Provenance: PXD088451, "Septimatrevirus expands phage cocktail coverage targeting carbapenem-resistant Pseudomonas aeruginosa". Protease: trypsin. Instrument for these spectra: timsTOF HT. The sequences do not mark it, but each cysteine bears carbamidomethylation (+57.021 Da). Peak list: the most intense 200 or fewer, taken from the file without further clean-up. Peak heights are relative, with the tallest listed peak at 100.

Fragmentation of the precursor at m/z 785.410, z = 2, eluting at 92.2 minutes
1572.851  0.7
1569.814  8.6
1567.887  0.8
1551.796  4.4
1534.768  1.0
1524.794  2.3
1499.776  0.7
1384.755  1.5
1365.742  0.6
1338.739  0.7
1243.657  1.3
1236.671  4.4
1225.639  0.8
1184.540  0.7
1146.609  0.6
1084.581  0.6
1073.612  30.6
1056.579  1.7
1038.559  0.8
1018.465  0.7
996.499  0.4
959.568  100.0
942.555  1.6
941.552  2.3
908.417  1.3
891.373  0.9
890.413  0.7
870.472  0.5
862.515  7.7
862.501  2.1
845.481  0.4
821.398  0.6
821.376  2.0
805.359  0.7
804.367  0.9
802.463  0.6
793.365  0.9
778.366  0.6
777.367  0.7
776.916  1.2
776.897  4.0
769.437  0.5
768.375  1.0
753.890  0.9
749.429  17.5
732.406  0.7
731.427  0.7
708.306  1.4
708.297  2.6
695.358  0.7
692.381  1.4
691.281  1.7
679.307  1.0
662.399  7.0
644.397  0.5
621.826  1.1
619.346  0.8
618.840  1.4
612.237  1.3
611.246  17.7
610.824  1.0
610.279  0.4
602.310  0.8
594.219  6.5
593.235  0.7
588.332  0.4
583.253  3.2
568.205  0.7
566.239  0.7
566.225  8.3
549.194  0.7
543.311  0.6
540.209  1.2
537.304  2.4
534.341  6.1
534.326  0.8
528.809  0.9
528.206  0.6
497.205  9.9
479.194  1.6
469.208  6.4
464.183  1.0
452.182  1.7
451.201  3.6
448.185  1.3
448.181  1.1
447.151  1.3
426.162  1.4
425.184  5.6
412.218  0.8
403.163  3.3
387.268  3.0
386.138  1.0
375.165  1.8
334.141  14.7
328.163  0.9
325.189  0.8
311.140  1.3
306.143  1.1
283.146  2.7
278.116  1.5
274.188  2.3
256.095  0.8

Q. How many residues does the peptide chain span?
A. It contains 13 residues.

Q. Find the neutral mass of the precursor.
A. 1568.805 Da. Working: subtract the proton mass 1.00728 from the m/z, then multiply by 2.

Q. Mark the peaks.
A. 274.188 y2; 387.268 y3; 534.341 y4; 662.399 y5; 749.429 y6; 862.515 y7; 959.568 y8; 1073.612 y9; 537.304 y9++; 1236.671 y10; 618.840 y10++; 692.381 y11++; 334.141 b3; 497.205 b4; 611.246 b5; 708.297 b6; 821.376 b7; 908.417 b8; 731.427 y6-H2O; 732.406 y6-NH3; 845.481 y7-NH3; 941.552 y8-H2O; 1056.579 y9-NH3; 1365.742 y11-H2O; 479.194 b4-H2O; 593.235 b5-H2O; 594.219 b5-NH3; 691.281 b6-NH3; 804.367 b7-NH3; 890.413 b8-H2O; 891.373 b8-NH3; 1018.465 b9-H2O; 306.143 a3; 469.208 a4; 583.253 a5; 776.897 prec-NH3++; 1569.814 prec; 278.116 internal YN; 283.146 internal FY-CO; 311.140 internal FY; 325.189 internal NPL; 375.165 internal YNP; 412.218 internal NPLS; 425.184 internal FYN; 540.209 internal DFYN; 619.346 y10++ M+1; 942.555 y8-H2O M+1

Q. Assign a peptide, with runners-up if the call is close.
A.
- ADFYNPLSQFIVR, almost certain

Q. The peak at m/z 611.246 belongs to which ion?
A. mz=611.246; ion=b5; description=the first 5 residues (ADFYN), charge 1+

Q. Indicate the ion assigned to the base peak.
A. The annotation at m/z 959.568 is y8, which stands for the last 8 residues (PLSQFIVR), charge 1+.